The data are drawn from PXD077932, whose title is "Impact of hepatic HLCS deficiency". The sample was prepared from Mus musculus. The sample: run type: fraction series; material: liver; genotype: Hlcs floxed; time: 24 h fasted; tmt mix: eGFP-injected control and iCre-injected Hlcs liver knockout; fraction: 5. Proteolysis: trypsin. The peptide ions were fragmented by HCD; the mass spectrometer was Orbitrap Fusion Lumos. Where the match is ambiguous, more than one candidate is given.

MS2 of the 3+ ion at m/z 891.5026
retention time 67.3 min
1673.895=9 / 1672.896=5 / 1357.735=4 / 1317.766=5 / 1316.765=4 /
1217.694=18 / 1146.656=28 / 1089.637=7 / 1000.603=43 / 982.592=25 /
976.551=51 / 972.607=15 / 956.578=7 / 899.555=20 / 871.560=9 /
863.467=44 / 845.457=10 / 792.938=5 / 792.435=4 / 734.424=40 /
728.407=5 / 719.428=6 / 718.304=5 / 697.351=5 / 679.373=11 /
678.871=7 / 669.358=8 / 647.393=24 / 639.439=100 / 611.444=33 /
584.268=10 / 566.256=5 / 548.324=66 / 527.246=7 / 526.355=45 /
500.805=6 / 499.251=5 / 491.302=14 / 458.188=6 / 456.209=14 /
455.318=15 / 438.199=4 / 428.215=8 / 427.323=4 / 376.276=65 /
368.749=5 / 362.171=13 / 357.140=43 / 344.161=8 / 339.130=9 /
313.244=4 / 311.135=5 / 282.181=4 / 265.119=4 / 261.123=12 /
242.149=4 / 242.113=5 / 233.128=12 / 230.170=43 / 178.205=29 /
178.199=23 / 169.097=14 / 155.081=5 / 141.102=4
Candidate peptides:
  K[TMT6plex]PALPYTPGSDVAGIIESVGDK[TMT6plex] [95%]
Modified residues: a TMT 6/10/11-plex tag on K1 and a TMT 6/10/11-plex tag on K22
Formula: C115[13C]8H200N26[15N]2O37
Theoretical neutral mass: 2671.4838 Da
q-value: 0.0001
Species: Mus musculus
Observed mass: 2671.486 Da
Residues whose order the peaks leave open: K1-P2, P8-D11
Labelled peaks: int PA-CO (141.102); int PG (155.081); int PA (169.097); tag ion (230.170); int PY-CO (233.128); int PGS (242.113); int AGI (242.149); int PY (261.123); int YT (265.119); int PAL (282.181); int PYT-H2O (344.161); int PGSD (357.140); int PYT (362.171); b5^2 (368.749); y1 (376.276); a2 (427.323); b2 (455.318); int PGSDV (456.209); y2 (491.302); b7^2 (500.805); b3 (526.355); int PGSDVA (527.246); y3 (548.324); a4 (611.444); b4 (639.439); y4 (647.393); b11^2 (678.871); b11^2 13C (679.373); b12^2 (728.407); y5 (734.424); b14^2 (792.435); b14^2 13C (792.938); y6-H2O (845.457); y6 (863.467); a6 (871.560); b6 (899.555); a7 (972.607); y7 (976.551); b7-H2O (982.592); b7 (1000.603); y8 (1089.637); y9 (1146.656); y10 (1217.694); y11 (1316.765); y11 13C (1317.766); y15 (1672.896); y15 13C (1673.895)